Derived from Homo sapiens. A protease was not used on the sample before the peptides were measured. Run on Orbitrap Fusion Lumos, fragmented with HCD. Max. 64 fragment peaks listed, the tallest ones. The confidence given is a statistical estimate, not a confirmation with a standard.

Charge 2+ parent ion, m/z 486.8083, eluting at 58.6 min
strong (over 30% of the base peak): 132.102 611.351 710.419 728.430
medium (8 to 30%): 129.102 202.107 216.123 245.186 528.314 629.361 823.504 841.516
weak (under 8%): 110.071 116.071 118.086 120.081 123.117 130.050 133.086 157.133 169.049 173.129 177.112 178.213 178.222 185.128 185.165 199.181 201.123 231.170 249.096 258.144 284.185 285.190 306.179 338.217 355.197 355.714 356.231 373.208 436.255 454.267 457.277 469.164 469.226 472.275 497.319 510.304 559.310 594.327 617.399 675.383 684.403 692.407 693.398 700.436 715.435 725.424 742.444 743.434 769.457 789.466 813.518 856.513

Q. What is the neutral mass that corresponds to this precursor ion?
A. Applying (m/z − 1.00728) × 2 yields 971.602 Da.

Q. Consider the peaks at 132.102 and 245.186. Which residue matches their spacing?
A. It works out to 113.084, which fits leucine or isoleucine (L/I) (residue mass 113.084).

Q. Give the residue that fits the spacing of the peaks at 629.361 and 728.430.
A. Difference 99.069, in line with valine (V) (residue mass 99.068).

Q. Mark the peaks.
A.
132.102 → y1 +I
245.186 → y2 +L
356.231 → b3 +KQV
457.277 → b4 +T
528.314 → b5 +A
629.361 → b6 +T
728.430 → b7 +V
841.516 → b8 +L
338.217 → b3-H2O
510.304 → b5-H2O
611.351 → b6-H2O
306.179 → b6-H2O^2
710.419 → b7-H2O
355.714 → b7-H2O^2
823.504 → b8-H2O
700.436 → a7
813.518 → a8
173.129 → VT-CO internal
201.123 → VT internal
373.208 → VTAT internal

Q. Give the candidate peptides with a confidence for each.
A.
* KQVTATVLI (0.99)